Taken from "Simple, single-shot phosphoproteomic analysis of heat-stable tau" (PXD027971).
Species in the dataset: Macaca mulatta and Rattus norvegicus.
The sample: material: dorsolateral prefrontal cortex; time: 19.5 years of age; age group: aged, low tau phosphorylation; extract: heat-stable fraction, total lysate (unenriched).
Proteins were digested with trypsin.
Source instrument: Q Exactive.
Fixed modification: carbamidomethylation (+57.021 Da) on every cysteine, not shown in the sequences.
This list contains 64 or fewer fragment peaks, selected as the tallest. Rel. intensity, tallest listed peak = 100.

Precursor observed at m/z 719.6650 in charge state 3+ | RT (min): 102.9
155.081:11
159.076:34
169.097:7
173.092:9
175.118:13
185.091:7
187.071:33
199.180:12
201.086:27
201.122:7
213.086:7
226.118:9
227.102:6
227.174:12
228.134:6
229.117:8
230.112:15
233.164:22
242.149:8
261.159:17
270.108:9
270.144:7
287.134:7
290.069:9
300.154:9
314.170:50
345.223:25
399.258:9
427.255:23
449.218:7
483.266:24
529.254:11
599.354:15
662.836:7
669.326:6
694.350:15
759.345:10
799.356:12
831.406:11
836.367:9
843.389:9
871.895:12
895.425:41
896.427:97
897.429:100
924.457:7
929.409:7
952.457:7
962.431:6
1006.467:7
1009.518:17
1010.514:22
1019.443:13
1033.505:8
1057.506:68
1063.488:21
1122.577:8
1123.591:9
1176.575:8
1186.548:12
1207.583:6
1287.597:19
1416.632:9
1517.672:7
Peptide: DALDGPATETEPEHSFDGLR - 99%
Modifications: none; Formula: C91H137N25O36; Monoisotopic mass: 2155.9658 Da; Precursor mass error: +3.4 ppm; Share of listed intensity explained: 31%; Backbone bonds with an ion: 13 of 19; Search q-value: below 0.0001; Organism: Macaca mulatta; Observed mass: 2155.973 Da
Ion assignments: a2 159.076, y1 175.118, b2 187.071, internal GPA 226.118, internal DGP 270.108, internal PAT 270.144, b3 300.154, y3 345.223, y9(2+) 529.254, y6 694.350, y13(2+) 759.345, y7 831.406, y15(2+) 843.389, y16(2+) 871.895, y17(2+) 929.409, y9 1057.506, y10 1186.548, y11 1287.597, y12 1416.632, y13 1517.672